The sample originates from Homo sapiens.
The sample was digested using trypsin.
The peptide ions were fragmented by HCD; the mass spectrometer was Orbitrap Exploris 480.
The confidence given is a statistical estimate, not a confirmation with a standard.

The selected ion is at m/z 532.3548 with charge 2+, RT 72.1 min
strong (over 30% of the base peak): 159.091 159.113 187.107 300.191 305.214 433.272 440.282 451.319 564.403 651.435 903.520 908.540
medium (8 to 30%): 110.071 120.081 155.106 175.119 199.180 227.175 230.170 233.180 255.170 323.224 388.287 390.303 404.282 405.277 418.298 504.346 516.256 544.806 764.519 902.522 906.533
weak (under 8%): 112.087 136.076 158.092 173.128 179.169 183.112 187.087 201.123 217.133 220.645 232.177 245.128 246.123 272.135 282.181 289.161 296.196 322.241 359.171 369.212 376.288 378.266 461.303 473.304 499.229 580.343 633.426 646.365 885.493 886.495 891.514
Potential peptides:
1. SVLISLK(+304.21) 50%
2. SVIISIK(+304.21) 50%
The sequence fits with Ile and with Leu.
Observed mass: 1062.695 Da
Ion assignments (first sequence):
159.113: a2
187.107: b2
282.181: b3-H2O
300.191: b3
305.214: cleaved tag
451.319: y1
564.403: y2
633.426: y3-H2O
651.435: y3
764.519: y4